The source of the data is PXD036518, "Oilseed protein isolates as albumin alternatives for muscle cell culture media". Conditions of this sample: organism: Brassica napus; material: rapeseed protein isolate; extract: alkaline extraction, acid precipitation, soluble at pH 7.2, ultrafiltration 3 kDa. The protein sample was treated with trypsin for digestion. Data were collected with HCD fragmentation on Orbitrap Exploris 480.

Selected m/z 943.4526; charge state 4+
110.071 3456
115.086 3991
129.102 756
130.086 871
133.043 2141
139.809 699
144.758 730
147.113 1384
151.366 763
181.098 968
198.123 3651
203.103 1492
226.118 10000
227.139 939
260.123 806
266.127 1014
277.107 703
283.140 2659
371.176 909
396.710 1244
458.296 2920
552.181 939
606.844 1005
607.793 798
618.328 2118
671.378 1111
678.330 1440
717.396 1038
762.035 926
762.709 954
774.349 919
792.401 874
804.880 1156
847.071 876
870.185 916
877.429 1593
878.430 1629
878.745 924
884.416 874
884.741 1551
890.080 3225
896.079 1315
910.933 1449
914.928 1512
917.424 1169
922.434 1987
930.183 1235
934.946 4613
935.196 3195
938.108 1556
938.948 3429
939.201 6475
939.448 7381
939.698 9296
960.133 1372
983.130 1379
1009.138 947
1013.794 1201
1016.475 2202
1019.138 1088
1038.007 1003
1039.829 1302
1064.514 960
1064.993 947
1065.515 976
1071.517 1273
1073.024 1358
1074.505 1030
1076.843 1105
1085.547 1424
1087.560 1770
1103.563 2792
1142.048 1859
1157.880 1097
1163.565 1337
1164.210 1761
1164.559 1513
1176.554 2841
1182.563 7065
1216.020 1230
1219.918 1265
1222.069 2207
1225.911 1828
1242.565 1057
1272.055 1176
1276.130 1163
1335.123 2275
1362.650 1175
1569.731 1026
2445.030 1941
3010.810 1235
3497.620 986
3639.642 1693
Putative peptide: PQGPQQRPPLLQQC(cam)C(cam)NELHQEEP(ox)LC(cam)VC(cam)PTLK
How sure: 55%
Other contenders: PQGPQQRPPLLQQC(cam)C(cam)NELH(ox)QEEPLC(cam)VC(cam)PTLK (15%)
Localization is not certain.
Neutral mass: 3769.781 Da
Matched peaks for the first candidate:
110.071: imm(H)
129.102: y(1)-H2O
130.086: y(1)-NH3
133.043: imm(C(cam))
147.113: y(1)
198.123: a(2)
226.118: b(2)
227.139: internal P(ox)L
266.127: internal HQ
283.140: b(3)
396.710: b(7)++
458.296: y(4)
606.844: b(11)++
607.793: y(10)-H2O++
618.328: y(5)
717.396: y(6)
792.401: b(7)
804.880: y(13)-H2O++
847.071: b(21)+++
877.429: y(7)
878.430: y(7) isotope
890.080: b(22)+++
934.946: y(15)++
938.948: precursor-H2O++++
939.201: precursor-NH3++++
939.448: precursor-NH3++++ isotope
939.698: precursor-NH3++++ 2nd isotope
1016.475: b(17)++
1064.514: b(18)-NH3++
1073.024: b(18)++
1085.547: y(9)-H2O
1103.563: y(9)
1163.565: y(28)+++
1182.563: y(29)+++
1216.020: y(19)++